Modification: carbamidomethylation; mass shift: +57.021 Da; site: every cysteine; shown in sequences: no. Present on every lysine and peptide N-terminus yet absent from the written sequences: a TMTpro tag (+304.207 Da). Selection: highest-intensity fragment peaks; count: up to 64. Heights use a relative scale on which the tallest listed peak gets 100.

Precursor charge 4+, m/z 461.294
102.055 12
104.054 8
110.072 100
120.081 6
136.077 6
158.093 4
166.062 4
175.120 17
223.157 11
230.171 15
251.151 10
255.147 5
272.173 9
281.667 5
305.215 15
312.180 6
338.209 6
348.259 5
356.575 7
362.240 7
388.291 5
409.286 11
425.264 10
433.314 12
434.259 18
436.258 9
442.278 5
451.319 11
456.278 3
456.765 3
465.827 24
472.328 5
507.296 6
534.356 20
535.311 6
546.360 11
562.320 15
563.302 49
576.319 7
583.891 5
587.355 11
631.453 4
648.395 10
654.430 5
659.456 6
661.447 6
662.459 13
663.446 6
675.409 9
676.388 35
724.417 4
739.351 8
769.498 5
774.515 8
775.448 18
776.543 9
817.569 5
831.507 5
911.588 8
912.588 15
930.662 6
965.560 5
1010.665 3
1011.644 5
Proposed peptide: EELVHLIKPR
Estimated probability: 99%
Lower-ranked matches: none
Theoretical neutral mass: 1841.1384 Da; Explained intensity: 56%; Protein match: Coiled-coil domain-containing protein 141 (Ccdc141, E9Q8Q6); Observed mass: 1841.147 Da; Order taken from the database: I7-K8
Peak identities:
H immonium: 110.072
b2: 563.302
b3: 676.388
y5^2+: 465.827
y6^2+: 534.356
b1: 434.259
b4: 775.448
y1: 175.120
intact tag: 305.215
E immonium: 102.055
y4^2+: 409.286
internal HL-28: 223.157
internal HL: 251.151
a3: 648.395
y2: 272.173
y6^3+: 356.575
a2: 535.311
y4: 817.569
y7^2+: 583.891
y2-17: 255.147
y1-17: 158.093
b5^2+: 456.765
Probable co-eluting peptide: LAGLHDAILR/3 at m/z 461.62, with y4 472.328, b3 546.360, y5 587.355, y6 724.417, y9 965.560

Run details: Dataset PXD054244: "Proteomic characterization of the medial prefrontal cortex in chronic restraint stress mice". The specimen is from Mus musculus. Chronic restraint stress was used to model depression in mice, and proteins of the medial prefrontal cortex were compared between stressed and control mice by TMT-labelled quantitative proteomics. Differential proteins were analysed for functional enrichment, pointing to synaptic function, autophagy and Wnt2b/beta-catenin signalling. Conditions of this sample: material: medial prefrontal cortex. The peptides result from digestion with trypsin. These spectra were measured on Orbitrap Fusion Lumos.